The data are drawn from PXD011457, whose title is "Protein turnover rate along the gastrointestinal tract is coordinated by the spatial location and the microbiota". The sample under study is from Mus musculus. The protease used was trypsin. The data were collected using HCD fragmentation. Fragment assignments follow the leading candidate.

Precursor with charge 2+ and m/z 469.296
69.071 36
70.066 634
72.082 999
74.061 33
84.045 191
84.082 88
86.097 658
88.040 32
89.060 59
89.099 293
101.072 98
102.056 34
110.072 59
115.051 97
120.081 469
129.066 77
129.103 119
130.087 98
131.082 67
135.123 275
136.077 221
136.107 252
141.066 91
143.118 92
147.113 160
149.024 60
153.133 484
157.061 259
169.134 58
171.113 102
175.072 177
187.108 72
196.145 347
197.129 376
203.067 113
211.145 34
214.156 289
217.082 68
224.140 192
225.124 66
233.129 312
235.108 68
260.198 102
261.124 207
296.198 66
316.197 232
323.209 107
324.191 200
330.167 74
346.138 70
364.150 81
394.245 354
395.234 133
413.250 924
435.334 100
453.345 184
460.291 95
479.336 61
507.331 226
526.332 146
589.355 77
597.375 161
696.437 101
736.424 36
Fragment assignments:
y1	153.133
y2	316.197
y3	413.250
y4	526.332
y5	597.375
y6	696.437
y1-H2O	135.123
y1-NH3	136.107
b2-H2O	224.140
b2-NH3	225.124
b3-H2O	323.209
b3-NH3	324.191
b4-H2O	394.245
b4-NH3	395.234
b5-H2O	507.331
a1	101.072
a2	214.156
p-H2O(2+)	460.291
VA-CO internal	143.118
VA internal	171.113
LP internal	211.145
PY-CO internal	233.129
PY internal	261.124
immonium P	70.066
immonium V	72.082
immonium Q-NH3	84.045
immonium L/I	86.097
immonium Y	136.077
Hits:
* QLVALPYK[Label:13C(6)] [99%]
Modified residues: a heavy SILAC label on K8
Calculated mass: 936.5740 Da
Intensity explained: 65%
Neutral mass: 936.577 Da
Residues whose order the peaks leave open: Q1-L2